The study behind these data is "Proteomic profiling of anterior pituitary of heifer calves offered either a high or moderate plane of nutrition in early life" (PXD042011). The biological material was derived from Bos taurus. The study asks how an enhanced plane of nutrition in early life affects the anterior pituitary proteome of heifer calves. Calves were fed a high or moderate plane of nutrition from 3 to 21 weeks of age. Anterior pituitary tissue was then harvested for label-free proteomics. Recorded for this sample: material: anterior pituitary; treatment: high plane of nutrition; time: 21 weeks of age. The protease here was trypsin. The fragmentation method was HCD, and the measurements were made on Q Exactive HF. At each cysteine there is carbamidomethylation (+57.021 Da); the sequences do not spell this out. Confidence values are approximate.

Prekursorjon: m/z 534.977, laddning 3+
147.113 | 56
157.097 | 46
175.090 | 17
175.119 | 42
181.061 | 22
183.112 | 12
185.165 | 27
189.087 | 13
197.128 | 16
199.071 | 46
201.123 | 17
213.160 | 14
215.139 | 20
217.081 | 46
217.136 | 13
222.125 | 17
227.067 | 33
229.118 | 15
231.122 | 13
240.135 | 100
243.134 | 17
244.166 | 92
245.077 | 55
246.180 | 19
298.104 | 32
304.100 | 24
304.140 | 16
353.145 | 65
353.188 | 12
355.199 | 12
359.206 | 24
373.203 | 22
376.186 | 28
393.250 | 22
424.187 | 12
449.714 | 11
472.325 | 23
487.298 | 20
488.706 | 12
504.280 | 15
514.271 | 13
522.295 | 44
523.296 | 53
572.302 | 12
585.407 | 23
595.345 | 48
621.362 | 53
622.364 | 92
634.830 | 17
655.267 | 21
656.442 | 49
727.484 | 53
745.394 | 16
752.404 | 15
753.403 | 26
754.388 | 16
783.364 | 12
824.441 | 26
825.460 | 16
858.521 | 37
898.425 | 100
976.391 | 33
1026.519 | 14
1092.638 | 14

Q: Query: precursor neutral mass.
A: In daltons, 1601.909, from (m/z − 1.00728) × 3.

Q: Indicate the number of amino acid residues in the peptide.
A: Number of residues: 15.

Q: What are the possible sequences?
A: GVEKPPHMAALILAR (high)

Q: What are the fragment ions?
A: {"y(7)+": 727.484, "y(6)+": 656.442, "y(11)++": 595.345, "b(2)+": 157.097, "y(1)+": 175.119, "y(8)+": 858.521, "y(4)+": 472.325, "y(5)+": 585.407, "b(7)++": 373.203, "b(7)+": 745.394, "y(10)+": 1092.638}
Likely interfering peptide: EDAMVEFVK [z=2] - y(1)+ 147.113, b(2)+ 245.077, y(2)+ 246.180, y(3)+ 393.250, y(4)+ 522.295, y(5)+ 621.362, y(6)+ 752.404